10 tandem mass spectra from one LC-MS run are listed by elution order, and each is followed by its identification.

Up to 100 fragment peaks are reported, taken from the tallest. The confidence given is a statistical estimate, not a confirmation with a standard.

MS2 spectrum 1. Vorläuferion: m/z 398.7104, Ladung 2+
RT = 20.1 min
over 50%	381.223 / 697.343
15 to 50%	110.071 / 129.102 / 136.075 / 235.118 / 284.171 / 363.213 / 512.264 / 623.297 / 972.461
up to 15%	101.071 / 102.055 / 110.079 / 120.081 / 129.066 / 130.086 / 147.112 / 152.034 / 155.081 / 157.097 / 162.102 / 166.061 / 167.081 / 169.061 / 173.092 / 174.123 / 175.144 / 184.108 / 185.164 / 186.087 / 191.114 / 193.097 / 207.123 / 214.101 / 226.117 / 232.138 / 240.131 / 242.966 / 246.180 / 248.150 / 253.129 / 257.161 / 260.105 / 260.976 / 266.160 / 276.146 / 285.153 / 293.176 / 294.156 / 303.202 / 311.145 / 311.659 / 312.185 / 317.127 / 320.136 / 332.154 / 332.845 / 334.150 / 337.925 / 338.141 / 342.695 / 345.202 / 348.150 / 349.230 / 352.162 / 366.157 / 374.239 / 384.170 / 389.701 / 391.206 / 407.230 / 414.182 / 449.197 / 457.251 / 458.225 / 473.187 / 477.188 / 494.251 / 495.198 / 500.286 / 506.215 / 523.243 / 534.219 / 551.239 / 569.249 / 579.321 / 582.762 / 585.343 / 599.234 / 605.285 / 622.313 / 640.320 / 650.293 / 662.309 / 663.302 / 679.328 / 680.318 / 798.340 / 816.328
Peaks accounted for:
147.112 y1 +K
284.171 y2 +H
381.223 y3 +P
512.264 y4 +M
640.320 y5 +Q
697.343 y6 +G
157.097 b2 +VG
285.153 b3 +Q
130.086 y1-17
266.160 y2-18
363.213 y3-18
494.251 y4-18
623.297 y5-17
680.318 y6-17
129.102 a2
257.161 a3
389.701 parent-18^2
186.087 int. GQ
207.123 int. PH-28
235.118 int. PH
260.105 int. QM
317.127 int. GQM
366.157 int. MPH
414.182 int. GQMP
101.071 immonium Q
110.071 immonium H
Match: VGQMPHK
Confidence: confident
Also possible: nothing close

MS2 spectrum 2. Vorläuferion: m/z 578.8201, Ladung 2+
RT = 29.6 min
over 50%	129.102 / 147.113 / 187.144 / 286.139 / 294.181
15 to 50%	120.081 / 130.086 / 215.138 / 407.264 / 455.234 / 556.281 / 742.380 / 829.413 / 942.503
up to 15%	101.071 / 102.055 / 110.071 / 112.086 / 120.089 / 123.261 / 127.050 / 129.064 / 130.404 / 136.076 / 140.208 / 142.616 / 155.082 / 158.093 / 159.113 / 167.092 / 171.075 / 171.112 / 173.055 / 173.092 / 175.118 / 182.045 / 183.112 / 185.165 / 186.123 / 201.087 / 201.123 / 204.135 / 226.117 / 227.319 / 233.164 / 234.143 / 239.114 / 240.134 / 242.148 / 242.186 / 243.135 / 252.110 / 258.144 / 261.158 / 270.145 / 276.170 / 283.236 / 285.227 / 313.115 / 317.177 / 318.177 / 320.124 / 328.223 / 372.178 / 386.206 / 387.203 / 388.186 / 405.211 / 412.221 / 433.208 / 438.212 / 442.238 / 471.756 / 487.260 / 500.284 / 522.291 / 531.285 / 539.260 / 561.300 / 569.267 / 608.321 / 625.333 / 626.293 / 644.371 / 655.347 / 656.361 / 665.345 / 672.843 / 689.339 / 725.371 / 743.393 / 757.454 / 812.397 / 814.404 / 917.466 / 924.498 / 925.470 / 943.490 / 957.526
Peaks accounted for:
147.113 y1 +K
204.135 y2 +G
318.177 y3 +N
455.234 y4 +H
556.281 y5 +T
655.347 y6 +V
742.380 y7 +S
829.413 y8 +S
942.503 y9 +L
471.756 y9^2
215.138 b2 +TI
328.223 b3 +L
129.102 y1-18
130.086 y1-17
186.123 y2-18
438.212 y4-17
539.260 y5-17
812.397 y8-17
924.498 y9-18
925.470 y9-17
187.144 a2
183.112 int. LS-18
201.123 int. LS
239.114 int. TH
252.110 int. HN
110.071 immonium H
Match: TILSSVTHNGK
Confidence: confident
Also possible: nothing close

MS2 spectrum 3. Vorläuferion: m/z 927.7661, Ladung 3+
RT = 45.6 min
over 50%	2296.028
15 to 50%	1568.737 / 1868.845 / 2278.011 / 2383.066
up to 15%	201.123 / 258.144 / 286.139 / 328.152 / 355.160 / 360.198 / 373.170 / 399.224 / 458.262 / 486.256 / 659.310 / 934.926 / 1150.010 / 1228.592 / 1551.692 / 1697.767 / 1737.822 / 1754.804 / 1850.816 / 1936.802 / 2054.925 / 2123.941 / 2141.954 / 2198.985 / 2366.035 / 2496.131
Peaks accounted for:
360.198 y4
659.310 y7 +PSD
1228.592 y13
1568.737 y17
1754.804 y19 +GE
1868.845 y20 +N
934.926 y20^2
2054.925 y21 +W
2141.954 y22 +S
2198.985 y23 +G
2296.028 y24 +P
2383.066 y25 +S
2496.131 y26 +L
286.139 b3 +DGL
399.224 b4 +L
486.256 b5 +S
2123.941 y22-18
2278.011 y24-18
2366.035 y25-17
258.144 a3
458.262 a5
201.123 int. LS
Match: DGLLSPGSWNGEPGGEGSRPATPSDGAGR
Confidence: fairly confident
Also possible: nothing close

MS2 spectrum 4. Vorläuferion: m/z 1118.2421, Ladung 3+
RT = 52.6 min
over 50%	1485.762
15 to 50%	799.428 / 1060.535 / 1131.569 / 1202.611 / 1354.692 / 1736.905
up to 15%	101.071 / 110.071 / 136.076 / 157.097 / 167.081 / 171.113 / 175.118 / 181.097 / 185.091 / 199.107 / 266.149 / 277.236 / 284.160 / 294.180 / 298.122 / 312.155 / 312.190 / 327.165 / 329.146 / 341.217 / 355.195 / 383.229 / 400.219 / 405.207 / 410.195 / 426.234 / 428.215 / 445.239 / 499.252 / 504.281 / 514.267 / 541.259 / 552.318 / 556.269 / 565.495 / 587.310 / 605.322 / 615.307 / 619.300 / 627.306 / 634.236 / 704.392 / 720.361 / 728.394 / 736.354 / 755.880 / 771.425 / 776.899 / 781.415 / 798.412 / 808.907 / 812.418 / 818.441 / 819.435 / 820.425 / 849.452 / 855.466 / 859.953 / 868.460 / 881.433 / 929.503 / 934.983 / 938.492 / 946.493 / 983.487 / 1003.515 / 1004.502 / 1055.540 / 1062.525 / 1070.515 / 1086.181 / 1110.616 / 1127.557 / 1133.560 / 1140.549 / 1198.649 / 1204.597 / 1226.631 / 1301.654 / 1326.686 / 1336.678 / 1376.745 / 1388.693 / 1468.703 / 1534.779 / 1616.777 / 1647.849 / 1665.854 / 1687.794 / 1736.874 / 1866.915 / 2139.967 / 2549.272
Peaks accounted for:
175.118 y1 +R
405.207 y3 +TE
504.281 y4 +V
605.322 y5 +T
704.392 y6 +V
818.441 y7 +N
946.493 y8 +Q
1003.515 y9 +G
1060.535 y10 +G
1131.569 y11 +A
1202.611 y12 +A
1388.693 y14 +SV
1485.762 y15 +P
808.907 y16^2 +M
615.307 b5
728.394 b6 +L
799.428 b7 +A
400.219 b7^2
1127.557 b11
1226.631 b12 +V
1354.692 b13 +Q
776.899 b15^2 +PT
1665.854 b16 +L
1736.905 b17 +A
587.310 y5-18
1055.540 y21-17^2
1133.560 y23-17^2
781.415 b7-18
1336.678 b13-18
1534.779 b15-18
1647.849 b16-18
859.953 b17-18^2
157.097 int. GV
167.081 int. PS-18
171.113 int. VA
181.097 int. PT-18
185.091 int. PS
199.107 int. PT
266.149 int. PSV-18
284.160 int. PSV
294.180 int. PTL-18
312.190 int. PTL
327.165 int. QPT
329.146 int. PSSG
355.195 int. PSVA
383.229 int. PTLA
426.234 int. VQPT
428.215 int. PSSGV
514.267 int. PTLAM
556.269 int. PSSGVQ
101.071 immonium Q
Match: ERESILAPSSGVQPTLAMPSVAAGGQNVTVTER
Confidence: confident
Also possible: nothing close

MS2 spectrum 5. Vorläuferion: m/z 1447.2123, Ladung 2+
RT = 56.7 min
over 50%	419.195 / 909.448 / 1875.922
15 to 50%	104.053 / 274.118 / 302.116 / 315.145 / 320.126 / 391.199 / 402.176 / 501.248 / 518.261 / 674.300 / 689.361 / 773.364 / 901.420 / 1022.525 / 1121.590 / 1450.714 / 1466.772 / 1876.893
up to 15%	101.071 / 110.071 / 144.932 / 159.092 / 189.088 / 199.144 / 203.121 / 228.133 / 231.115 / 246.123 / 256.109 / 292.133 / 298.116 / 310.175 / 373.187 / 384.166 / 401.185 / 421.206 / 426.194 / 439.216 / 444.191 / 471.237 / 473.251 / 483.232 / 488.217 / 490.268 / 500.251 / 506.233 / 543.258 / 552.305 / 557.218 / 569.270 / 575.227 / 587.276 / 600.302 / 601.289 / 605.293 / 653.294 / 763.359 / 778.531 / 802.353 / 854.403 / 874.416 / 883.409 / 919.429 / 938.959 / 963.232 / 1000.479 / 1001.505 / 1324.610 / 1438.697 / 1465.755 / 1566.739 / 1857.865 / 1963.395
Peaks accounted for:
310.175 y2 +YK
439.216 y3 +E
552.305 y4 +L
689.361 y5 +H
909.448 y7 +GY
1022.525 y8 +I
1121.590 y9 +V
1450.714 y13
1875.922 y17
189.088 b2 +ST
320.126 b3 +M
419.195 b4 +V
518.261 b5 +V
605.293 b6 +S
919.429 b8 +WQ
421.206 y3-18
302.116 b3-18
401.185 b4-18
500.251 b5-18
587.276 b6-18
773.364 b7-18
901.420 b8-18
1000.479 b9-18
292.133 a3
391.199 a4
490.268 a5
1438.697 parent-17^2
199.144 int. VV
203.121 int. MV-28
228.133 int. QV
231.115 int. MV
246.123 int. SW-28
256.109 int. SW-18
274.118 int. SW
315.145 int. WQ
373.187 int. VSW
384.166 int. SWQ-18
402.176 int. SWQ
426.194 int. PVND
543.258 int. YHLE
101.071 immonium Q
104.053 immonium M
110.071 immonium H
159.092 immonium W
Match: STMVVSWQVPVNDGGSQVIGYHLEYK
Confidence: confident
Also possible: nothing close

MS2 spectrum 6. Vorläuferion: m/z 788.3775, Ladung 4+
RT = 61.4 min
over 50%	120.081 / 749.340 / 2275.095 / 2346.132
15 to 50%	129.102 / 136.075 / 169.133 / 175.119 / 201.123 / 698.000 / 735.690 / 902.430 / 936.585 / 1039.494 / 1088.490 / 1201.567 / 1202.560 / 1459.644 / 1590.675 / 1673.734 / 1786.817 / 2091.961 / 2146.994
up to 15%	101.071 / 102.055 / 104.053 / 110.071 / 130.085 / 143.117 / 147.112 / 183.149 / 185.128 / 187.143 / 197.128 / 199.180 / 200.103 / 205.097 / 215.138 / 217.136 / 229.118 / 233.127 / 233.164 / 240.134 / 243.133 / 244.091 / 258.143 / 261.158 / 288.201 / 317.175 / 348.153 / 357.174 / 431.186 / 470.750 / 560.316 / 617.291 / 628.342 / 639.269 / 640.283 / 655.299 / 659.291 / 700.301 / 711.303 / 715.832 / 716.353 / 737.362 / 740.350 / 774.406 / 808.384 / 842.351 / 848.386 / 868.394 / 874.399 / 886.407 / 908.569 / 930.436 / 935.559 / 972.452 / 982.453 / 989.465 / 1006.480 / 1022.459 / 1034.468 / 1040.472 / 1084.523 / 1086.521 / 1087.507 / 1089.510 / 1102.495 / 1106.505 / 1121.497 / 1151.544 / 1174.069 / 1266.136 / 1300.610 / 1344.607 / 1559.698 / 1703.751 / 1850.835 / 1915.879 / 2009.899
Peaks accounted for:
147.112 y1 +K
749.340 y6
886.407 y7 +H
1086.521 y9 +SI
1344.607 y12 +GSN
1459.644 y13 +D
1590.675 y14 +M
1703.751 y15 +L
1850.835 y16 +F
1089.510 y19^2 +DLV
874.399 b7
1088.490 b9 +VD
1201.567 b10 +L
129.102 y1-18
130.085 y1-17
258.143 y2-17
868.394 y7-18
982.453 y8-17
101.071 immonium Q
102.055 immonium E
104.053 immonium M
110.071 immonium H
120.081 immonium F
1202.560 b10 13C
Match: VDC(cam)EIEKVDLVFLMDGSNSIHPDDFQK
Confidence: confident
Also possible: nothing close
Likely co-fragmented peptide: YDGNHIPGSPLQFYVDAINSR/3 at m/z 788.39, with y1 175.119, y5 560.316, b6 700.301, y7 774.406, b11 1151.544

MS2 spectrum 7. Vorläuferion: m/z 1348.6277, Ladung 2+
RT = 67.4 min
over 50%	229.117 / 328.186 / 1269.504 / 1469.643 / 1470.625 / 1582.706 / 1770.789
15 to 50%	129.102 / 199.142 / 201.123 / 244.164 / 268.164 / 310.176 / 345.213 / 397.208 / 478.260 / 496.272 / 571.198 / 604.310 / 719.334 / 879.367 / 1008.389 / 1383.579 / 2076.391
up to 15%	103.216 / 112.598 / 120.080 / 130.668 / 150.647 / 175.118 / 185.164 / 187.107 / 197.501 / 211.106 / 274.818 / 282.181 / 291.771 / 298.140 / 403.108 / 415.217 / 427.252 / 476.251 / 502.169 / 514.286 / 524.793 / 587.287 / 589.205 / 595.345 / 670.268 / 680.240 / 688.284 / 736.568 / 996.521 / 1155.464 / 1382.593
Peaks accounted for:
244.164 y2 +PK
345.213 y3 +T
476.251 y4 +M
604.310 y5 +Q
719.334 y6 +D
879.367 y7 +C(cam)
1155.464 y9 +FE
1269.504 y10 +N
1382.593 y11 +L
1469.643 y12 +S
1582.706 y13 +I
229.117 b2 +EV
328.186 b3 +V
427.252 b4 +V
514.286 b5 +S
129.102 y1-18
587.287 y5-17
211.106 b2-18
310.176 b3-18
496.272 b5-18
595.345 b6-18
201.123 a2
187.107 int. VS
199.142 int. VV
403.108 int. DDDG
120.080 immonium F
Match: EVVVSVDDDGVISLNFEC(cam)DQMTPK
Confidence: confident
Also possible: nothing close

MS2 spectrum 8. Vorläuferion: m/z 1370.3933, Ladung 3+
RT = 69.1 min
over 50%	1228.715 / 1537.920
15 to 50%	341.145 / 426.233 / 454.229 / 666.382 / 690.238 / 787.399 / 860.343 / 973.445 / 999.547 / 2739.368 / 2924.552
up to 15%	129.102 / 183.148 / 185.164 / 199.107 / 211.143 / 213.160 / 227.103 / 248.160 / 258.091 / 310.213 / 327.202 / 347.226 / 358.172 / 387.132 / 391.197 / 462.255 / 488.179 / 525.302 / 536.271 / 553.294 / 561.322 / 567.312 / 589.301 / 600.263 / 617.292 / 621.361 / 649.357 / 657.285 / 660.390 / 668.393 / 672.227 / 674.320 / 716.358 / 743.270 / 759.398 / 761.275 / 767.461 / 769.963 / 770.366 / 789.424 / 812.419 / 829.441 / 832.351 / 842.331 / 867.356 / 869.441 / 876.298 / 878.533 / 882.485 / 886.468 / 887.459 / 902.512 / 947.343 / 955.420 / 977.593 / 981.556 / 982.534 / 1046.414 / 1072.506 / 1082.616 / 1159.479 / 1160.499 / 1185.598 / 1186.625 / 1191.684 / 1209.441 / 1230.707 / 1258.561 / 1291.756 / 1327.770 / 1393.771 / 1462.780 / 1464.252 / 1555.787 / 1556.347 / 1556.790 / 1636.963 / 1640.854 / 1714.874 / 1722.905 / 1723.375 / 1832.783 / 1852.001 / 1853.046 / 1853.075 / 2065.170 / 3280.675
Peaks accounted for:
248.160 y2 +TK
347.226 y3 +V
462.255 y4 +D
561.322 y5 +V
660.390 y6 +V
789.424 y7 +E
902.512 y8 +L
1228.715 y11 +PTK
1327.770 y12 +V
1537.920 y14 +PL
1636.963 y15 +V
1853.075 y17 +SE
2924.552 y27
1462.780 y27^2
1555.787 y29^2 +GE
3280.675 y31 +GI
1640.854 y31^2
213.160 b2 +VL
310.213 b3 +P
553.294 b5 +EN
666.382 b6 +I
829.441 b7 +Y
886.468 b8 +G
999.547 b9 +I
1185.598 b11 +GE
129.102 y1-18
536.271 b5-17
649.357 b6-17
812.419 b7-17
869.441 b8-17
981.556 b9-18
982.534 b9-17
185.164 a2
525.302 a5
183.148 int. LP-28
199.107 int. PT
211.143 int. LP
227.103 int. PE
258.091 int. PC(cam)
327.202 int. PTK
341.145 int. PEN
387.132 int. EPC(cam)
391.197 int. NIY
454.229 int. LPEN
488.179 int. PC(cam)ET
617.292 int. PENIY
668.393 int. PTKLEV
690.238 int. PC(cam)ETSD
Match: VLPENIYGIGEPC(cam)ETSDAVLVSEVPLVPTKLEVVDVTK
Confidence: confident
Also possible: nothing close

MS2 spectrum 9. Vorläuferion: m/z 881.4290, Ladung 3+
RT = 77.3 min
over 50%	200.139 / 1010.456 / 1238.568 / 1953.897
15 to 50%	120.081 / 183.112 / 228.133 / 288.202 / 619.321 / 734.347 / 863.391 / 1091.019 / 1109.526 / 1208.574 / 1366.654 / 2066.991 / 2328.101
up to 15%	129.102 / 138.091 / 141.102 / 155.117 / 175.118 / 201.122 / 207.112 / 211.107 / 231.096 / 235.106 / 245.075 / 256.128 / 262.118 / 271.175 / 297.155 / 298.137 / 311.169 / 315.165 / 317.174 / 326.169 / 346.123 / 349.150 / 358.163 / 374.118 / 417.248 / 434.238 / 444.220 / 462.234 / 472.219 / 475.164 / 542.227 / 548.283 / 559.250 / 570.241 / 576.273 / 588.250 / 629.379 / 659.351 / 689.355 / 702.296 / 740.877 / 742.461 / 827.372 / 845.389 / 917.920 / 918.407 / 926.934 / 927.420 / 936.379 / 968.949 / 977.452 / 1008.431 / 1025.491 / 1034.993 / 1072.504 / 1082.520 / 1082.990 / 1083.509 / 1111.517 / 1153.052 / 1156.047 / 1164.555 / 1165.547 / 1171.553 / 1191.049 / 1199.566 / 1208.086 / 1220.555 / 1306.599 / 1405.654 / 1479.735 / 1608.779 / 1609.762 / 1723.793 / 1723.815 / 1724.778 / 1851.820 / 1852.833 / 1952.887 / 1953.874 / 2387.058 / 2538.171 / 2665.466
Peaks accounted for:
175.118 y1 +R
288.202 y2 +I
417.248 y3 +E
548.283 y4 +M
619.321 y5 +A
734.347 y6 +D
863.391 y7 +E
1010.456 y8 +F
1109.526 y9 +V
1238.568 y10 +E
1366.654 y11 +K
1479.735 y12 +L
1608.779 y13 +E
1723.815 y14 +D
926.934 y15^2 +E
1953.897 y16 +T
977.452 y16^2
2066.991 y17 +I
1091.019 y18^2 +N
2328.101 y19 +F
1164.555 y19^2
228.133 b2 +NL
315.165 b3 +S
462.234 b4 +F
576.273 b5 +N
689.355 b6 +I
271.175 y2-17
845.389 y7-18
1220.555 y10-18
917.920 y15-18^2
968.949 y16-17^2
1025.491 y17-17^2
1156.047 y19-17^2
1199.566 y20-17^2
211.107 b2-17
297.155 b3-18
298.137 b3-17
444.220 b4-18
559.250 b5-17
200.139 a2
434.238 a4
183.112 int. LS-18
201.122 int. LS
207.112 int. SF-28
231.096 int. TE
235.106 int. SF
245.075 int. ED
262.118 int. FN
346.123 int. TED
349.150 int. SFN
374.118 int. EDE
475.164 int. TEDE
120.081 immonium F
Match: NLSFNITEDELKEVFEDAMEIR
Confidence: confident
Also possible: nothing close

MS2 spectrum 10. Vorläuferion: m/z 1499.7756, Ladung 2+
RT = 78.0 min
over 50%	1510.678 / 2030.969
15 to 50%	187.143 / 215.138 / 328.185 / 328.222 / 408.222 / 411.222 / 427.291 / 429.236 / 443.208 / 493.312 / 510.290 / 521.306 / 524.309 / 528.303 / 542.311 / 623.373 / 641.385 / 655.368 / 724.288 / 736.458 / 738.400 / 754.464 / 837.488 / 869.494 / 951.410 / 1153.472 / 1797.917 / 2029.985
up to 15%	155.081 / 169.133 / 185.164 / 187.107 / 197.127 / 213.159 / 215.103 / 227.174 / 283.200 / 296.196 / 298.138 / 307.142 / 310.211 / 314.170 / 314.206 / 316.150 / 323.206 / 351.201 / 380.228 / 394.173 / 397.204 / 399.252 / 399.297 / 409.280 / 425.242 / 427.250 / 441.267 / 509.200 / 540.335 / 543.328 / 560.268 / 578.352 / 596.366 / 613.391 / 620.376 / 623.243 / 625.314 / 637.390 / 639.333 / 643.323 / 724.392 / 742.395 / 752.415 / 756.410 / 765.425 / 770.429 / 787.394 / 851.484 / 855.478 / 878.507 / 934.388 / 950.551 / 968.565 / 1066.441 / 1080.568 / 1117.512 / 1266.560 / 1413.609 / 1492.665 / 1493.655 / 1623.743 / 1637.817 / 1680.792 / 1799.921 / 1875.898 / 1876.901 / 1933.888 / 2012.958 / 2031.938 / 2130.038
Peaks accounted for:
307.142 y2 +C(cam)K
394.173 y3 +S
509.200 y4 +D
623.243 y5 +N
724.288 y6 +T
951.410 y8 +NL
1066.441 y9 +D
1153.472 y10 +S
1266.560 y11 +L
1413.609 y12 +F
1510.678 y13 +P
1623.743 y14 +I
1680.792 y15 +G
1876.901 y17 +PV
2030.969 y19 +PG
2130.038 y20 +V
215.138 b2 +TI
328.222 b3 +I
427.291 b4 +V
542.311 b5 +D
641.385 b6 +V
754.464 b7 +L
869.494 b8 +D
968.565 b9 +V
934.388 y8-17
1492.665 y13-18
1493.655 y13-17
2012.958 y19-18
197.127 b2-18
310.211 b3-18
409.280 b4-18
524.309 b5-18
623.373 b6-18
736.458 b7-18
851.484 b8-18
950.551 b9-18
187.143 a2
399.297 a4
613.391 a6
155.081 int. PG
185.164 int. IV-28
187.107 int. VD-28
213.159 int. IV
215.103 int. VD
227.174 int. II
298.138 int. LSD-18
314.170 int. VDV
316.150 int. LSD
328.185 int. IVD
351.201 int. VPGP
408.222 int. PGPVG
427.250 int. IVDV
441.267 int. IIVD
443.208 int. DVLD
521.306 int. PGPVGI
560.268 int. PFLSD
Match: TIIVDVLDVPGPVGIPFLSDNLTNDSC(cam)K
Confidence: confident
Also possible: nothing close

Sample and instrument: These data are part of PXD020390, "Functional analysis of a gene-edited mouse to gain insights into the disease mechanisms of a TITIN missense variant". Sample: Mus musculus. Experimental condition: material: heart. For digestion, trypsin was used. The peptides were measured on Q Exactive.